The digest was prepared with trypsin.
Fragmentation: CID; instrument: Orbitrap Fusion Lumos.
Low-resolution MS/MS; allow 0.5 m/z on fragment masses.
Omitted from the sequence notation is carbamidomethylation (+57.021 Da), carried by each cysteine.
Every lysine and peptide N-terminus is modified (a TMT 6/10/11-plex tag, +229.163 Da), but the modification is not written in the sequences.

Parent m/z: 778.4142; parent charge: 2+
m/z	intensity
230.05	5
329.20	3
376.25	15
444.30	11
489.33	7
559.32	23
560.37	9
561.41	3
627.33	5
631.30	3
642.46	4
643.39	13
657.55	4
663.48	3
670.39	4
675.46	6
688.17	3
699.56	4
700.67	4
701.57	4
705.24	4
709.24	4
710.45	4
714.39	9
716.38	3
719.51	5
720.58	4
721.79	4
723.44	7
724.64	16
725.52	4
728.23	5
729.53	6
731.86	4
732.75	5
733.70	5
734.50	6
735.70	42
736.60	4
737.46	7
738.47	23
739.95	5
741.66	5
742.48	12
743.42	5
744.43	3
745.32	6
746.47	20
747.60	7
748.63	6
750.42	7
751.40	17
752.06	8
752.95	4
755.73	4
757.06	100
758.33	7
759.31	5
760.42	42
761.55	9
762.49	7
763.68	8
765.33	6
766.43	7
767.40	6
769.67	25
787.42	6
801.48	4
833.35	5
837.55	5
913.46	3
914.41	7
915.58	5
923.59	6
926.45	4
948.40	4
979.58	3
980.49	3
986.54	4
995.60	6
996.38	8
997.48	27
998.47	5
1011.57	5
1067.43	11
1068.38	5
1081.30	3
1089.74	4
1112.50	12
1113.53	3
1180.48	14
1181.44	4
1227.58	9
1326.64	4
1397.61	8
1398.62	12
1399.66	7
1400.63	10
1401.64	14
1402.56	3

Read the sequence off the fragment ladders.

Since the precursor at m/z 778.4142 has charge 2+, its neutral mass is 1554.814 Da.

We read the y series from the C-terminus, starting from water plus a proton (19.018):
y1 376.25: +357.23 = K(+229.16)
y2 489.33: +113.08 = L/I
y3 560.37: +71.04 = A
y4 723.44: +163.07 = Y
y5 837.55: +114.11 = N
y6 997.48: +159.93 = C(+57.02)
y7 1112.50: +115.02 = D
y8 1227.58: +115.08 = D
From the final y ion to the whole peptide (MH+): 328.24 = V with the terminal +229.16

The b ladder begins at 1.007 (a proton) and is read from the N-terminus:
b1 329.20: +328.19 = V with the terminal +229.16
b2 444.30: +115.10 = D
b3 559.32: +115.02 = D
b5 833.35: +274.03 = a gap, perhaps C(+57.02) + N, or H + H
b6 996.38: +163.03 = Y
b7 1067.43: +71.05 = A
b8 1180.48: +113.05 = L/I
From the final b ion to the whole peptide (MH+ minus water): 357.33 = K(+229.16)

So the match is VDDCNYAIK, and its mass works out to 1554.812 Da. Note that the steps do not separate L from I.

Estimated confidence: very strong
Labelled peaks:
| m/z | ion |
|---|---|
| 376.25 | y1 |
| 489.33 | y2 |
| 560.37 | y3 |
| 723.44 | y4 |
| 837.55 | y5 |
| 997.48 | y6 |
| 1112.50 | y7 |
| 1227.58 | y8 |
| 329.20 | b1 |
| 444.30 | b2 |
| 559.32 | b3 |
| 833.35 | b5 |
| 996.38 | b6 |
| 1067.43 | b7 |
| 1180.48 | b8 |
| 980.49 | y6-NH3 |
| 769.67 | parent-H2O²⁺ |
| 561.41 | y3 iso1 |
| 998.47 | y6 iso1 |
| 1068.38 | b7 iso1 |
| 1113.53 | y7 iso1 |
| 1181.44 | b8 iso1 |